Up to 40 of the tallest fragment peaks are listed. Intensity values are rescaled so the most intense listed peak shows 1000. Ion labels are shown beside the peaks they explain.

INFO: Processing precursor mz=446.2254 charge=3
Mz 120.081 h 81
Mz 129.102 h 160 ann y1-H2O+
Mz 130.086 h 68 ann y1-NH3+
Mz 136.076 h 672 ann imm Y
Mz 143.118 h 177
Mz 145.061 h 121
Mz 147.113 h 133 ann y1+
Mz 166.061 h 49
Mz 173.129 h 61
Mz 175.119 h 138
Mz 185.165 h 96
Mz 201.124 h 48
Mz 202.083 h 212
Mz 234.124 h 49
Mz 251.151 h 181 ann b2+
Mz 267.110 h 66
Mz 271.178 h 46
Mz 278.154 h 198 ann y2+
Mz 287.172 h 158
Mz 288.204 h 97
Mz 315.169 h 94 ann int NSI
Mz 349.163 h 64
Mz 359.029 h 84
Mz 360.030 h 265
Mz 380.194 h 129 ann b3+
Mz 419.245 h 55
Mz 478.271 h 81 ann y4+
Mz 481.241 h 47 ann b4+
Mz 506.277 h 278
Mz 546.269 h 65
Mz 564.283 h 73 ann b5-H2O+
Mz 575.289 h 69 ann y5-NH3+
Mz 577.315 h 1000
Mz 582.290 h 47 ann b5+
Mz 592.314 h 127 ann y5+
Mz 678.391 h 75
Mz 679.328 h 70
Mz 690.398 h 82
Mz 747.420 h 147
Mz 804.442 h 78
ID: IHETTYNSIMK (99%)
Molecular formula: C58H93N15O19S | Mass error: +3.8 ppm | Bond coverage: 8 of 10 | Precursor neutral mass: 1335.654 Da | Peptide ends: one end was not made by the enzyme

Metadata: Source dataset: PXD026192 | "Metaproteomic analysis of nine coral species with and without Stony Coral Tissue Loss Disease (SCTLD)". The enzyme used for digestion was trypsin. The instrument used was Orbitrap Fusion Lumos.